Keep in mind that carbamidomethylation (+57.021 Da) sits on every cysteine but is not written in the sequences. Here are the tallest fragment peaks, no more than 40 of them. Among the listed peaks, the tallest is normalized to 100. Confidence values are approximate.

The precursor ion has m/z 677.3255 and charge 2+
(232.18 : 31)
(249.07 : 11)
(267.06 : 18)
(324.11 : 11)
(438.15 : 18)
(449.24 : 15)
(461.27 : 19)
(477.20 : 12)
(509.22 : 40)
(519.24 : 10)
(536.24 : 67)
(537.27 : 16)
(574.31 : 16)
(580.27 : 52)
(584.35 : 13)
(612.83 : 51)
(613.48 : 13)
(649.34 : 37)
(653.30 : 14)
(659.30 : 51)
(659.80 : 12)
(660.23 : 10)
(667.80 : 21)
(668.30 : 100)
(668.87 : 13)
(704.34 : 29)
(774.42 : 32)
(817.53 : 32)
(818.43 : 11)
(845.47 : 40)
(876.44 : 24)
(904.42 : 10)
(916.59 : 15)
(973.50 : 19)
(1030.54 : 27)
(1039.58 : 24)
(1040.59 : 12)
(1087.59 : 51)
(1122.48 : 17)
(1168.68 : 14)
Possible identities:
#1 [Acetyl]-SHGGGAAVTLNDGR	99%
Elemental formula: C54H88N20O21 | Monoisotopic mass: 1352.6433 Da | Matched intensity: 55% | Cleavages seen: 10 of 13 | From protein: NADP-dependent oxidoreductase domain-containing protein (AB1Y20_017853, A0AB34JMG1) | Position in protein: 2-15 | Protein's organism: Prymnesium parvum | Residues the ladder does not order: V8-T9, N11-D12, G13-R14
Peaks accounted for: 232.18 -> y2, 249.07 -> b2-18, 267.06 -> b2, 324.11 -> b3, 438.15 -> b5, 461.27 -> y4, 509.22 -> b6, 574.31 -> y5, 580.27 -> b7, 612.83 -> y13(2+), 668.30 -> precursor-18(2+), 774.42 -> y7, 845.47 -> y8, 916.59 -> y9, 973.50 -> y10, 1030.54 -> y11, 1087.59 -> y12, 1122.48 -> b12

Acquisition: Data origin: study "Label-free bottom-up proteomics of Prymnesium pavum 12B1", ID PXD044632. This sample is of Prymnesium parvum origin. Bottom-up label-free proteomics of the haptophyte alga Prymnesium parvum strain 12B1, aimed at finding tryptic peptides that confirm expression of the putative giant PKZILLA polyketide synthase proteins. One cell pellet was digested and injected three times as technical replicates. Conditions of this sample: strain: 12B1; material: lyophilized cell pellet; extract: tryptic peptides (urea/SDS lysate). Enzyme used for proteolysis: trypsin. Tandem mass spectra were obtained on Orbitrap Fusion by means of CID fragmentation. Fragment tolerance: 0.5 m/z.